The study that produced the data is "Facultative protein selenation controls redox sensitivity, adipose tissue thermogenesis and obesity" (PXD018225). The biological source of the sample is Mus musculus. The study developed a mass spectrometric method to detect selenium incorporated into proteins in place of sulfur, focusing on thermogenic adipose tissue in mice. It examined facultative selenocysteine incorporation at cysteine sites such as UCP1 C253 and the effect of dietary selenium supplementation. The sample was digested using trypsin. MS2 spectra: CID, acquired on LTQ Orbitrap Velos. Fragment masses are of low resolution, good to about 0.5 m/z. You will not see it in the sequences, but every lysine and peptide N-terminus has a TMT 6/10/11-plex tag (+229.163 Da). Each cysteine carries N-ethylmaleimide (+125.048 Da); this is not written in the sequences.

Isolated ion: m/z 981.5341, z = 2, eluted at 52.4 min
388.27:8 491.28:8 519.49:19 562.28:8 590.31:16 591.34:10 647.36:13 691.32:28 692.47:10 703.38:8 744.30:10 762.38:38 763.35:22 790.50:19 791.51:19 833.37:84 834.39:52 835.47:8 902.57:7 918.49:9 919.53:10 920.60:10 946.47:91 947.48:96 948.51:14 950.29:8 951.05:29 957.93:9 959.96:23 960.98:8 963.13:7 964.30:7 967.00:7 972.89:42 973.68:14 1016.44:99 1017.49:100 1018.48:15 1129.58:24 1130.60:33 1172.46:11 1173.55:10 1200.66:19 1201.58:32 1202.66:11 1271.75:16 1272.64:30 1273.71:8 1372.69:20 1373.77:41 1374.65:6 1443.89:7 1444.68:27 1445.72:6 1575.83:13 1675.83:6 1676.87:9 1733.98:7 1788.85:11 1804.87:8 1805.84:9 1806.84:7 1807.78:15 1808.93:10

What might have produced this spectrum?
- GTMATAALPESGSSLALR 0.99

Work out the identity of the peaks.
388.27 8 b2
491.28 8 a3
519.49 19 ?
562.28 8 a4
590.31 16 b4
591.34 10 ?
647.36 13 ?
691.32 28 b5
692.47 10 b5 iso1
703.38 8 y7
744.30 10 b6-H2O
762.38 38 b6
763.35 22 b6 iso1
790.50 19 y8
791.51 19 ?
833.37 84 b7
834.39 52 b7 iso1
835.47 8 ?
902.57 7 y9-NH3
918.49 9 a8
919.53 10 y9
920.60 10 ?
946.47 91 b8
947.48 96 ?
948.51 14 ?
950.29 8 ?
951.05 29 ?
957.93 9 ?
959.96 23 ?
960.98 8 ?
963.13 7 ?
964.30 7 ?
967.00 7 ?
972.89 42 parent-H2O^2+
973.68 14 ?
1016.44 99 y10
1017.49 100 ?
1018.48 15 ?
1129.58 24 y11
1130.60 33 ?
1172.46 11 b10
1173.55 10 b10 iso1
1200.66 19 y12
1201.58 32 ?
1202.66 11 ?
1271.75 16 y13
1272.64 30 ?
1273.71 8 ?
1372.69 20 y14
1373.77 41 ?
1374.65 6 ?
1443.89 7 y15
1444.68 27 ?
1445.72 6 ?
1575.83 13 a15
1675.83 6 y17
1676.87 9 ?
1733.98 7 ?
1788.85 11 ?
1804.87 8 ?
1805.84 9 ?
1806.84 7 ?
1807.78 15 ?
1808.93 10 ?